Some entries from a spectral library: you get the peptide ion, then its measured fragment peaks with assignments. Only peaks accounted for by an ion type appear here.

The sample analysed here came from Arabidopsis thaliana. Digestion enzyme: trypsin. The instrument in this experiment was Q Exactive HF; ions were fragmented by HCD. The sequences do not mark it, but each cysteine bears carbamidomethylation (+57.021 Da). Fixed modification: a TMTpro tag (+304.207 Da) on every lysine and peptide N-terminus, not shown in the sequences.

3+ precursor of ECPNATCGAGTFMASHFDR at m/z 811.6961
-----
'110.0718','98' [imm H]
'120.0812','119' [imm F]
'158.0924','25' [y(1)-NH3+]
'159.0767','20' [internal GT]
'173.0924','22' [internal AT]
'175.1193','289' [y(1)+]
'184.1084','67' [internal PN-CO]
'212.1031','366' [internal PN]
'218.0597','75' [internal CG]
'221.1288','34' [internal TF-CO]
'225.0983','51' [internal SH]
'249.1240','21' [internal TF]
'262.0862','26' [internal TC]
'283.1402','53' [internal PNA]
'285.1347','35' [internal HF]
'287.6402','29' [y(4)++]
'289.0966','87' [internal CGA]
'290.1458','51' [y(2)+]
'296.1356','23' [internal ASH]
'305.2146','60' [whole tag]
'319.1073','43' [internal TCG]
'372.1318','46' [internal CPN]
'372.1650','21' [internal SHF]
'400.1612','25' [internal HFD]
'406.2623','42' [a(1)+]
'432.1957','22' [y(7)++]
'434.2574','433' [b(1)+]
'437.2147','106' [y(3)+]
'487.1940','26' [internal SHFD]
'505.7304','23' [y(8)++]
'557.2479','41' [y(4)-NH3+]
'566.2933','127' [a(2)+]
'574.2768','93' [y(4)+]
'576.2789','50' [b(2)-H2O+]
'594.2883','999' [b(2)+]
'644.2792','25' [y(5)-NH3+]
'661.3058','176' [y(5)+]
'715.3173','22' [y(6)-NH3+]
'732.3433','241' [y(6)+]
'777.3902','38' [a(4)+]
'805.3838','266' [b(4)+]
'848.4264','65' [a(5)+]
'863.3834','200' [y(7)+]
'876.4206','190' [b(5)+]
'959.4583','72' [b(6)-H2O+]
'977.4698','90' [b(6)+]
'1010.4517','157' [y(8)+]
'1111.4999','70' [y(9)+]
'1150.5121','27' [y(10)-H2O+]
'1168.5209','212' [y(10)+]
'1239.5587','64' [y(11)+]
'1278.5715','23' [y(12)-H2O+]
'1296.5796','161' [y(12)+]
'1439.5969','22' [y(13)-NH3+]
'1456.6116','103' [y(13)+]
'1557.6610','37' [y(14)+]
-----
How sure: high

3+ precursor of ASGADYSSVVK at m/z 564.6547
-----
'136.0759','999' [imm Y]
'159.1130','61' [internal SV-CO]
'187.0717','15' [internal AD]
'187.1079','23' [internal SV]
'233.0925','41' [internal YS-H2O]
'244.0930','22' [internal GAD]
'251.1030','63' [internal YS]
'279.0979','13' [internal DY]
'305.2143','89' [whole tag]
'331.1252','21' [internal SGAD]
'348.2571','15' [a(1)+]
'376.2519','121' [b(1)+]
'451.3201','541' [y(1)+]
'463.2838','62' [b(2)+]
'502.2949','11' [b(3)-H2O+]
'520.3056','133' [b(3)+]
'550.3891','512' [y(2)+]
'591.3411','163' [b(4)+]
'649.4568','52' [y(3)+]
'688.3593','16' [b(5)-H2O+]
'706.3693','843' [b(5)+]
'736.4888','43' [y(4)+]
'823.5217','18' [y(5)+]
'841.4388','18' [a(6)+]
'869.4319','52' [b(6)+]
'938.4535','39' [b(7)-H2O+]
'956.4626','19' [b(7)+]
'1025.4858','104' [b(8)-H2O+]
'1043.4989','17' [b(8)+]
-----
How sure: high

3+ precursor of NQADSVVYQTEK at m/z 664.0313
-----
'101.0715','119' [imm Q]
'102.0555','51' [imm E]
'136.0759','999' [imm Y]
'159.1130','49' [internal SV-CO]
'187.0719','26' [internal AD]
'187.1082','33' [internal SV]
'203.0664','38' [internal DS]
'212.1032','65' [internal QT-H2O]
'230.1145','28' [internal QT]
'235.1444','126' [internal VY-CO]
'263.1394','47' [internal VY]
'281.6797','43' [y(2)-H2O++]
'292.1290','178' [internal YQ]
'305.2145','298' [whole tag]
'396.2334','86' [y(4)-H2O++]
'419.2576','196' [b(1)+]
'451.3200','890' [y(1)+]
'519.3171','31' [a(2)+]
'530.2882','25' [b(2)-NH3+]
'547.3155','430' [b(2)+]
'562.3527','121' [y(2)-H2O+]
'580.3631','437' [y(2)+]
'618.3536','190' [b(3)+]
'681.4101','640' [y(3)+]
'733.3803','449' [b(4)+]
'791.4600','69' [y(4)-H2O+]
'792.4443','185' [y(4)-NH3+]
'802.4018','679' [b(5)-H2O+]
'809.4693','141' [y(4)+]
'820.4121','798' [b(5)+]
'891.4858','162' [a(6)+]
'901.4695','172' [b(6)-H2O+]
'919.4803','571' [b(6)+]
'954.5187','46' [y(5)-H2O+]
'972.5322','123' [y(5)+]
'990.5565','26' [a(7)+]
'1018.5488','273' [b(7)+]
'1071.6030','27' [y(6)+]
-----
How sure: high

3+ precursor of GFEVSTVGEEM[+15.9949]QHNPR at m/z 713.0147
-----
'102.0553','104' [imm E]
'110.0717','152' [imm H]
'120.0813','42' [imm F]
'175.1189','154' [y(1)+]
'272.1717','339' [y(2)+]
'305.2141','760' [whole tag]
'362.2355','109' [b(1)+]
'369.1866','54' [y(3)-NH3+]
'386.2148','178' [y(3)+]
'481.3089','40' [a(2)+]
'509.3054','274' [b(2)+]
'523.2739','172' [y(4)+]
'574.7766','31' [y(10)-CH4SO++]
'606.7767','31' [y(10)++]
'610.3530','79' [a(3)+]
'634.3093','30' [y(5)-NH3+]
'638.3471','999' [b(3)+]
'651.3347','111' [y(5)+]
'709.4205','61' [a(4)+]
'734.3676','118' [y(6)-CH4SO+]
'737.4152','280' [b(4)+]
'798.3721','41' [y(6)+]
'806.4381','187' [b(5)-H2O+]
'824.4480','164' [b(5)+]
'863.4080','135' [y(7)-CH4SO+]
'907.4828','198' [b(6)-H2O+]
'925.4973','138' [b(6)+]
'927.4172','33' [y(7)+]
'1049.4752','522' [y(9)-CH4SO+]
'1113.4734','153' [y(9)+]
'1148.5452','115' [y(10)-CH4SO+]
-----
How sure: high